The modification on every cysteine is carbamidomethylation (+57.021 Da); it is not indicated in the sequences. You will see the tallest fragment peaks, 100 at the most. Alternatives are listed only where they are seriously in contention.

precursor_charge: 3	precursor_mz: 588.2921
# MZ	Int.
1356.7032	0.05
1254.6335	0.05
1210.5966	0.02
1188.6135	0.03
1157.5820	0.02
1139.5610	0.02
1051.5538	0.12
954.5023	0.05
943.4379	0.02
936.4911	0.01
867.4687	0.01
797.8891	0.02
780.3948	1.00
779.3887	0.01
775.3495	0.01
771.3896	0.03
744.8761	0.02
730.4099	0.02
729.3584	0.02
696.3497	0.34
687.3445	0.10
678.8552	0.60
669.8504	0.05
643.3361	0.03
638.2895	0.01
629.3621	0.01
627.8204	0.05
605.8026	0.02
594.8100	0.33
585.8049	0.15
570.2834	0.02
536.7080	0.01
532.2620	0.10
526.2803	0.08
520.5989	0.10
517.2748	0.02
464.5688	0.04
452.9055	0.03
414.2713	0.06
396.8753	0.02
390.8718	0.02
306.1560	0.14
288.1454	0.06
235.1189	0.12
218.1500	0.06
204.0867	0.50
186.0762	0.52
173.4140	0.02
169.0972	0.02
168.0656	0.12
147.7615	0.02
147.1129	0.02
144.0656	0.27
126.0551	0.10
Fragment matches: -
Candidates, best first: unknown
Measured neutral mass: 1761.854 Da

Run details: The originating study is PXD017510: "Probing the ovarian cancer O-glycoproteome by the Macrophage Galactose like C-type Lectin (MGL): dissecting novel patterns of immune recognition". The sample material stems from Homo sapiens. Conditions of this sample: strain: OVCAR-3; material: total cell lysate; genotype: COSMC knockout (SimpleCell); medium: RPMI 1640 with 10% fetal calf serum; health: ovarian cancer; extract: VVA lectin weak affinity chromatography Tn-glycopeptide enrichment. Proteins were digested with trypsin. Instrument: Orbitrap Fusion (fragmentation by HCD).